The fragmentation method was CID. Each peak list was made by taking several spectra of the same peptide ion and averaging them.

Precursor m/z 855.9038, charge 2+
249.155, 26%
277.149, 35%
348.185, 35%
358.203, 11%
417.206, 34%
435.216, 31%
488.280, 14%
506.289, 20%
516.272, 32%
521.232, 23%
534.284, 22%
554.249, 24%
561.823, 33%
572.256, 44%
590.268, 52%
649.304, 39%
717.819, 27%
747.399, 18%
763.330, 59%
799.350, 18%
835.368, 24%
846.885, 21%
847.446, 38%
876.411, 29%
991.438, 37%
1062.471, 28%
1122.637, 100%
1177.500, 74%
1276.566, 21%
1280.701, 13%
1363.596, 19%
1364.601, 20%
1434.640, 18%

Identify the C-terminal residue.
Lysine, symbol K.

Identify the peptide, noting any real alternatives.
LYASVDADINQC[Carbamidomethyl]VDK
Estimated confidence: high
Alternative assignments: none close

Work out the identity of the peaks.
[(249.16, "a_2"), (277.15, "b_2"), (348.19, "b_3"), (417.21, "b_4-H2O"), (435.22, "b_4"), (506.29, "a_5"), (516.27, "b_5-H2O"), (521.23, "y_4"), (534.28, "b_5"), (649.30, "b_6"), (717.82, "y_13²⁺"), (763.33, "y_6"), (799.35, "y_14²⁺"), (835.37, "b_8"), (846.89, "prec-H2O²⁺"), (876.41, "y_7"), (991.44, "y_8"), (1177.50, "y_10"), (1276.57, "y_11"), (1363.60, "y_12"), (1364.60, "y_12 M+1"), (1434.64, "y_13")]

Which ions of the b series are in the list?
b2, b3, b4, b5, b6 and b8.

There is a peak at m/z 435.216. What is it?
At m/z 435.216: b_4, corresponding to the first 4 residues (LYAS), charge 1+.

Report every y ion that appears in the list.
y4, y6, y7, y8, y10, y11, y12, y13 and y14.